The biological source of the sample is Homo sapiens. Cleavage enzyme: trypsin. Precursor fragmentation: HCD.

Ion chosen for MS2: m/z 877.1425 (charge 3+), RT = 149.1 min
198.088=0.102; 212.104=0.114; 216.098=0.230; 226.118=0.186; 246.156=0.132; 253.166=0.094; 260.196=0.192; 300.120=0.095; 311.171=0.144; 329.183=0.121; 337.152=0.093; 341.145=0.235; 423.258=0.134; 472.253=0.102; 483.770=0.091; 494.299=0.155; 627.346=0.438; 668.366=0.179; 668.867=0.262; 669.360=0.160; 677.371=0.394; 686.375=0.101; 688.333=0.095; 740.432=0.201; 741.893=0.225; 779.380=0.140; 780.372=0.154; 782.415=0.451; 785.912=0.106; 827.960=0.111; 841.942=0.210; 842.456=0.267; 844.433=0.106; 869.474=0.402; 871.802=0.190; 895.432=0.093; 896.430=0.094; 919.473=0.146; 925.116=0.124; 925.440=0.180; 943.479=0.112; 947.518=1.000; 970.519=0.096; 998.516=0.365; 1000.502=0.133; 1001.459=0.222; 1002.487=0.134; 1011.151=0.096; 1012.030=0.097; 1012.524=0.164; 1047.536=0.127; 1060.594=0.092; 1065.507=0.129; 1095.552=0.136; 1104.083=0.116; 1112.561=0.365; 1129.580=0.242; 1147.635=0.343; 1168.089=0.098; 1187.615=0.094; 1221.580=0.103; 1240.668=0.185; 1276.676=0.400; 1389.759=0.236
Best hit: LRELDLEENKLESLPNEIAYLK
Match confidence: confident, 99%
Mods: none | Chemical formula: C117H193N29O39 | Monoisotopic mass: 2628.4010 Da | Precursor mass error: +1.8 ppm | Backbone bonds with an ion: 14 of 21 | Source protein: Leucine-rich repeat protein SHOC-2 (SHOC2, Q9UQ13) | Residues: 450-471
Peaks accounted for:
260.196 → y2
423.258 → y3
494.299 → y4
947.518 → y8
1060.594 → y9
1147.635 → y10
1276.676 → y11
1389.759 → y12
627.346 → b5
740.432 → b6
869.474 → b7
998.516 → b8
1112.561 → b9
1240.668 → b10
677.371 → b11 2+
741.893 → b12 2+
841.942 → b14 2+
1012.030 → b17 2+
1104.083 → b19 2+
686.375 → y12-H2O 2+
253.166 → b2-NH3
668.366 → b11-H2O 2+
668.867 → b11-NH3 2+
970.519 → a8
212.104 → internal PN
341.145 → internal PNE
688.333 → internal PNEIAY
1012.524 → b17 2+ M+1